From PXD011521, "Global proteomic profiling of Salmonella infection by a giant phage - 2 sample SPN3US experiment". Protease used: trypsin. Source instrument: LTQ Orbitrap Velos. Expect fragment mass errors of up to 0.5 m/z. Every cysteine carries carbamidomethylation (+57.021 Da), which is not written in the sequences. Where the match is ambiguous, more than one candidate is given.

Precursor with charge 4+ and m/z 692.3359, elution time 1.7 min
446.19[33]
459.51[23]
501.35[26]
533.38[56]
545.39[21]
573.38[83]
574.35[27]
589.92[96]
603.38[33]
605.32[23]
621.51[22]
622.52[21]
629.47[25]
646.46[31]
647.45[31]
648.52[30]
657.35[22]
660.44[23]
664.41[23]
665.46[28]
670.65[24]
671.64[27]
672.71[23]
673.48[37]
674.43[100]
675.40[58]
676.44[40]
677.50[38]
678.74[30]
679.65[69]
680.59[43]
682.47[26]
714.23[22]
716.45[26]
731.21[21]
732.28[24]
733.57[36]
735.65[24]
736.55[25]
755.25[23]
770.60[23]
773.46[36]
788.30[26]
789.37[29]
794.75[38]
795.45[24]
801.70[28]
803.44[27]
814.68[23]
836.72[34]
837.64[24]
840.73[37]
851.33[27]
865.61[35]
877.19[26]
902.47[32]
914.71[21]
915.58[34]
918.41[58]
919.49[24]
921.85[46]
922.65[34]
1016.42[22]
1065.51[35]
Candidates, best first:
1. M[+15.9949]SLEQALEFIDDDELVEVTPTSIR	firm
Modifications: oxidation on M1
Elemental formula: C119H192N28O45S
Theoretical neutral mass: 2765.3317 Da
Share of listed intensity explained: 28%
Neutral mass: 2765.314 Da
Residues the ladder does not order: M1-Q5, A6-L7, D11-L15, P20-R24
Assigned peaks: 501.35: y(9)^2+, 573.38: y(5), 574.35: y(5) 13C, 605.32: b(5), 657.35: y(6)-17, 674.43: y(6), 675.40: y(6) 13C, 773.46: y(7), 789.37: b(7), 794.75: y(14)^2+, 902.47: y(8), 918.41: b(8), 919.49: b(8) 13C, 1065.51: b(9)